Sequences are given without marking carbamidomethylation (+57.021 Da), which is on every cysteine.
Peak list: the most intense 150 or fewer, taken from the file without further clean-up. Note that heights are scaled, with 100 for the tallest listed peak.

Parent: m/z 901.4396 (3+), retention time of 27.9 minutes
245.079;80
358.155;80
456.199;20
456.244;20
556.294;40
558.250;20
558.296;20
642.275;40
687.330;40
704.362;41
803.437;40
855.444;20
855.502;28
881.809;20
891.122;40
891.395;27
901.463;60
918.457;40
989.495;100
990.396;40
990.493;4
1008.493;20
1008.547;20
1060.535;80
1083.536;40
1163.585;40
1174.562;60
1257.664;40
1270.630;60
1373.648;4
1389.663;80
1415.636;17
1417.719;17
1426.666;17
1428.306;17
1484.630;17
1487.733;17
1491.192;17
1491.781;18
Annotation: 245.079 b2 | 358.155 b3 | 556.294 b5 | 687.330 y5-17 | 704.362 y5 | 803.437 y6 | 918.457 y7 | 989.495 y8 | 990.493 y8 isotope | 1060.535 y9 | 1174.562 y10 | 1389.663 y12
Call: DELVVSGNSLEAVSQNAADVQQICR (confidence 0.90)
Modified residues: only the fixed ones
Molecular formula: C110H184N34O43S
Monoisotopic mass: 2701.2977 Da
Mass error: -0.3 ppm
Intensity explained: 49%
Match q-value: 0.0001
Observed mass: 2701.297 Da

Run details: Conditions of this sample: organism: Schwanniomyces etchellsii; strain: CECT 11406; material: yeast cells. Protein cleavage by trypsin. Recorded on TripleTOF 6600+.